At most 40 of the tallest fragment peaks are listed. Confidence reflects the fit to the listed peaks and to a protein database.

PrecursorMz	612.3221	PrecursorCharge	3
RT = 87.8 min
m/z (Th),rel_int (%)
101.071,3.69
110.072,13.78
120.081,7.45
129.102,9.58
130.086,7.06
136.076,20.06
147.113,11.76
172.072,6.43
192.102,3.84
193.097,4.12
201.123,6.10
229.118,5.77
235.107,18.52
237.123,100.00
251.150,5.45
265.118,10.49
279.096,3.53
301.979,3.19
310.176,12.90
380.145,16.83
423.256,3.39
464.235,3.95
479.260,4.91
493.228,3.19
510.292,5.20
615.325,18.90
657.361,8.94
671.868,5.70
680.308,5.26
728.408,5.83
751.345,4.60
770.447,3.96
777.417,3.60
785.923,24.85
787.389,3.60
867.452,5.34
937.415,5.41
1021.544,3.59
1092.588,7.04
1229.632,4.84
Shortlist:
1) TYDLIHANHLFSLYK (very high, 99%)
Mods: none | Chemical formula: C87H127N21O23 | Monoisotopic mass: 1833.9414 Da | Precursor error: +1.7 ppm | Share of listed intensity explained: 88% | Cleavages seen: 13 of 14 | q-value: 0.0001 | Protein's organism: Arabidopsis thaliana | Neutral mass: 1833.944 Da | Stretches of unproven order: N8-H9
Interpreted peaks: 237.123 -> a2, 785.923 -> y13 2+, 136.076 -> immonium Y, 615.325 -> y10 2+, 235.107 -> FS internal, 380.145 -> b3, 110.072 -> immonium H, 310.176 -> y2, 147.113 -> y1, 265.118 -> b2, 129.102 -> y1-H2O, 657.361 -> y5, 120.081 -> immonium F, 130.086 -> y1-NH3, 1092.588 -> y9, 201.123 -> SL internal, 728.408 -> y12 2+, 229.118 -> DL internal, 671.868 -> y11 2+, 251.150 -> IH internal, 867.452 -> y14 2+, 510.292 -> y4, 479.260 -> DLIH internal, 1229.632 -> y10, 770.447 -> y6, 1021.544 -> y8, 279.096 -> YD internal, 423.256 -> y3, 493.228 -> b4

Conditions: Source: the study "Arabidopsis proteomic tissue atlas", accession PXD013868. The biological material was derived from Arabidopsis thaliana. Cleavage enzyme: trypsin. Tandem mass spectra were obtained on Q Exactive HF by means of HCD fragmentation.